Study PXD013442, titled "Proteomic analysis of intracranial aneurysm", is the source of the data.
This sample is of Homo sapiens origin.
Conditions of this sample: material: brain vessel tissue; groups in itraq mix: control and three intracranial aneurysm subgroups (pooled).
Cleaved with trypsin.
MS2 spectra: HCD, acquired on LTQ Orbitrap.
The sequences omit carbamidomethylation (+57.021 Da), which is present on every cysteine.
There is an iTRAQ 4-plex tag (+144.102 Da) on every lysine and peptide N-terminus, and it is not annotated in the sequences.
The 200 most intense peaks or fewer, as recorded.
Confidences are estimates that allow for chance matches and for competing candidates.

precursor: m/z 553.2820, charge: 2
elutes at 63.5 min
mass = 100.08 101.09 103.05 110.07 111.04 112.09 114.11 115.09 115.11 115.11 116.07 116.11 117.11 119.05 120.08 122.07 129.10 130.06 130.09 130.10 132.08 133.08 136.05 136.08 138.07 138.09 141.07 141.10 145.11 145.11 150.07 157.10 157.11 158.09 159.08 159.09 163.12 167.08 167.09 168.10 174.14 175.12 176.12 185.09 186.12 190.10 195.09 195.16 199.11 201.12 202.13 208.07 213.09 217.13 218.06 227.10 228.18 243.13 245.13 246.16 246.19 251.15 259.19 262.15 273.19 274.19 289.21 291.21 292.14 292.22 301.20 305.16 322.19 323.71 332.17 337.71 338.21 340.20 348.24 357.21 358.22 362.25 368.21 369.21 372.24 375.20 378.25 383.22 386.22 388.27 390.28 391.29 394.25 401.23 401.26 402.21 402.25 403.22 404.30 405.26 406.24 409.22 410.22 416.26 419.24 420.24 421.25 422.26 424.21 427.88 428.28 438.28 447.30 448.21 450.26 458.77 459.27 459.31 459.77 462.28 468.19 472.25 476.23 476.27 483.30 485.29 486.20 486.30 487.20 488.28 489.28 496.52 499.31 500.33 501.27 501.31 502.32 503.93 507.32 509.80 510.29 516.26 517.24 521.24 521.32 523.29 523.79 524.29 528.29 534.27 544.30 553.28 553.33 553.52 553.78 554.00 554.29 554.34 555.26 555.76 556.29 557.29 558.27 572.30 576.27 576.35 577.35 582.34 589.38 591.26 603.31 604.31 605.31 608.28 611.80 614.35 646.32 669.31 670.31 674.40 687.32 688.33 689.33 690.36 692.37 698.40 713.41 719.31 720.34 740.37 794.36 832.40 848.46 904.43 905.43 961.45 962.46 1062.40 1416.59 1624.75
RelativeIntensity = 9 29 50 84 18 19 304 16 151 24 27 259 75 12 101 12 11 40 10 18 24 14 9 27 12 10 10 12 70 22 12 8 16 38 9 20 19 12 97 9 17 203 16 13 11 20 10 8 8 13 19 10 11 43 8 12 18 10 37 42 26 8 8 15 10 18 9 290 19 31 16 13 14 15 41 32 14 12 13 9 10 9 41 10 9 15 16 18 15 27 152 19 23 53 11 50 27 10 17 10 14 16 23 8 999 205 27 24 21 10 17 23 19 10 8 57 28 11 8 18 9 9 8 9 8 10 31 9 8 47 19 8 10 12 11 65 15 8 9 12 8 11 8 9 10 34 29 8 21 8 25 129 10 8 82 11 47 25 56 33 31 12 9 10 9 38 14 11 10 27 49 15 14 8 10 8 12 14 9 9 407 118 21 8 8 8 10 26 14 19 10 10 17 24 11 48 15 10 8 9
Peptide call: GPSWDPFR
Est. probability: 99%
Alternatives: none found
Modified residues: only the fixed ones
Cleavages seen: 6 of 7
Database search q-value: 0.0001
Source protein: Heat shock protein beta-1 (HSPB1, P04792)
Position in protein: 13-20
Taxon: Homo sapiens
Residues whose order the peaks leave open: P2-S3
Explained peaks: 419.24 is y3; 687.32 is b5; 114.11 is tag reporter; 116.11 is tag reporter; 420.24 is y3 13C; 175.12 is y1; 115.11 is tag reporter; 553.28 is precursor(2+); 688.33 is b5 13C; 120.08 is imm(F); 553.78 is precursor(2+) 13C; 117.11 is tag reporter; 145.11 is whole tag; 401.23 is y3-H2O; 402.21 is y3-NH3; 554.29 is precursor(2+) 13C2; 217.13 is int(PF-CO); 368.21 is b3-H2O; 158.09 is y1-NH3; 245.13 is int(PF); 486.20 is int(PSWD); 421.25 is y3 13C2; 544.30 is a4; 115.11 is tag reporter; 904.43 is y7; 689.33 is b5 13C2; 159.09 is imm(W); 202.13 is b1; 112.09 is imm(R-NH3); 174.14 is a1; 176.12 is y1 13C; 157.11 is y1-H2O; 386.22 is b3; 669.31 is b5-H2O; 322.19 is y2; 720.34 is y5; 185.09 is int(PS); 305.16 is y2-NH3; 167.08 is int(PS-H2O); 213.09 is int(DP); 905.43 is y7 13C; 516.26 is y4-H2O; 369.21 is b3-H2O 13C; 358.22 is a3; 572.30 is b4; 403.22 is y3-NH3 13C; 670.31 is b5-H2O 13C; 534.27 is y4; 487.20 is int(PSWD) 13C; 157.10 is int(PS-CO); 517.24 is y4-NH3